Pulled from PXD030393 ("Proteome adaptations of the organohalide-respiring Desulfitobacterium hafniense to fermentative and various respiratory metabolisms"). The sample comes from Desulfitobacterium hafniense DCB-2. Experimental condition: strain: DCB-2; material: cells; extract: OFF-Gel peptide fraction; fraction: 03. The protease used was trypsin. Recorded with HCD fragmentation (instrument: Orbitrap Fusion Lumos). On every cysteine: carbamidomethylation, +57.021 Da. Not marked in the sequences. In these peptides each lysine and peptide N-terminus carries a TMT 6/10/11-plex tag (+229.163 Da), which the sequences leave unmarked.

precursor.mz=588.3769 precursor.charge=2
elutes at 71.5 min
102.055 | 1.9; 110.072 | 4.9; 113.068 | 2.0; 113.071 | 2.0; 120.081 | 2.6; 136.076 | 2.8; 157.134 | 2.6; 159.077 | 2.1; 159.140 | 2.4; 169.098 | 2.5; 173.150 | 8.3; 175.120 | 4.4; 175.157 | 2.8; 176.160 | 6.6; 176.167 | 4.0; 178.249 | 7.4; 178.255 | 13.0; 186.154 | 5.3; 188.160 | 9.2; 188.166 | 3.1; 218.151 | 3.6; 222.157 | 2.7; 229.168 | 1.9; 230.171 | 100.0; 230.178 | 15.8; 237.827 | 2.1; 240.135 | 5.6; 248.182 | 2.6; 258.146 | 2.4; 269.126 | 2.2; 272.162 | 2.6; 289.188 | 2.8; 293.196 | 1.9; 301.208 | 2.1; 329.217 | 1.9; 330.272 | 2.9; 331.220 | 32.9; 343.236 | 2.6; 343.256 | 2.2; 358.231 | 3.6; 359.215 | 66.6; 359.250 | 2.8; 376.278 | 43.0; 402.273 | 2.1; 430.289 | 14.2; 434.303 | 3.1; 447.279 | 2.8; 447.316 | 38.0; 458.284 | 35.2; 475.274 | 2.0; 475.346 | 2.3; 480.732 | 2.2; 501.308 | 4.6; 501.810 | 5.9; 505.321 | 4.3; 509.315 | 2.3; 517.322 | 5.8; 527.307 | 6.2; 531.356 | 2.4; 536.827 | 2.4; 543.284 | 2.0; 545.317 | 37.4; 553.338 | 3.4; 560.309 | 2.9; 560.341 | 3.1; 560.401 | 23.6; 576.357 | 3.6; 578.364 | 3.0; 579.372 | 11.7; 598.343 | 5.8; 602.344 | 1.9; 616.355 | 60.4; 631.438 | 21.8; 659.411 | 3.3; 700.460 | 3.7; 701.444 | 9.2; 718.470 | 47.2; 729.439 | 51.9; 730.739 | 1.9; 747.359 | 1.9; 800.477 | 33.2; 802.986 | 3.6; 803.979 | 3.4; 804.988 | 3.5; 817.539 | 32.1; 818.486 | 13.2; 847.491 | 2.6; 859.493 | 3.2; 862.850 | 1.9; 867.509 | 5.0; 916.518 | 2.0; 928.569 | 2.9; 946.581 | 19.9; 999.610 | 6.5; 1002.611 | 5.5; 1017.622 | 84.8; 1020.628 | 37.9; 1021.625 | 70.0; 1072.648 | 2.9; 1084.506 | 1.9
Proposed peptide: EVSALAK
Match probability: 0.98
Modifications: only the fixed ones | Chemical formula: C47[13C]8H96N10[15N]2O15 | Monoisotopic mass: 1174.7327 Da | Precursor error: +5.5 ppm | From protein: Tryptophanase (tnaA, Q24Q61) | Protein's organism: Desulfitobacterium hafniense | Measured neutral mass: 1174.739 Da | Order taken from the database: none
Annotation:
y1: 376.278
y2: 447.316
y3: 560.401
y4: 631.438
y5: 718.470
y6: 817.539
b1: 359.215
b2: 458.284
b3: 545.317
b4: 616.355
b5: 729.439
b6: 800.477
y1-NH3: 359.250
y5-H2O: 700.460
y5-NH3: 701.444
b3-H2O: 527.307
b4-H2O: 598.343
a1: 331.220
a2: 430.289
a3: 517.322
p-H2O²⁺: 579.372
int SA: 159.077
int VSA-H2O: 240.135
int VSA: 258.146
int SAL: 272.162
E immonium: 102.055
intact tag: 230.171